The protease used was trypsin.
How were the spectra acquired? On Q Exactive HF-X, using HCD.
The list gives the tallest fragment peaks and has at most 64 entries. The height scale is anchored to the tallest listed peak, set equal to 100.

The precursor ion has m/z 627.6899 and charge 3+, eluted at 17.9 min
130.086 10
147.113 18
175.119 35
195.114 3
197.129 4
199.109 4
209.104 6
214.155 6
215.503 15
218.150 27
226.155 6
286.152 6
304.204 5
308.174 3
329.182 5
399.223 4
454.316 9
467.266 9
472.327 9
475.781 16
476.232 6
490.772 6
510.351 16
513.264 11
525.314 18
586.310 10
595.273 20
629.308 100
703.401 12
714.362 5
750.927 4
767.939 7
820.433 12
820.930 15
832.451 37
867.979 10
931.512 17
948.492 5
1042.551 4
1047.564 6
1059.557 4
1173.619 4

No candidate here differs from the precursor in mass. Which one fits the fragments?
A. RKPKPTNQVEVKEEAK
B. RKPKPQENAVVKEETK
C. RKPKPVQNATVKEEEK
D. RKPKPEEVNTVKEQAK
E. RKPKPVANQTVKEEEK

Choice A (RKPKPTNQVEVKEEAK).

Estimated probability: 0.99
Labelled peaks: 147.113 = y1, 218.150 = y2, 476.232 = y4, 703.401 = y6, 832.451 = y7, 931.512 = y8, 1059.557 = y9, 1173.619 = y10, 510.351 = b4, 304.204 = b5++, 475.781 = b8++, 525.314 = b9++, 767.939 = b13++, 867.979 = b15++, 130.086 = y1-NH3, 329.182 = y3-H2O, 1042.551 = y9-NH3, 467.266 = b8-NH3++, 199.109 = int PT, 226.155 = int KP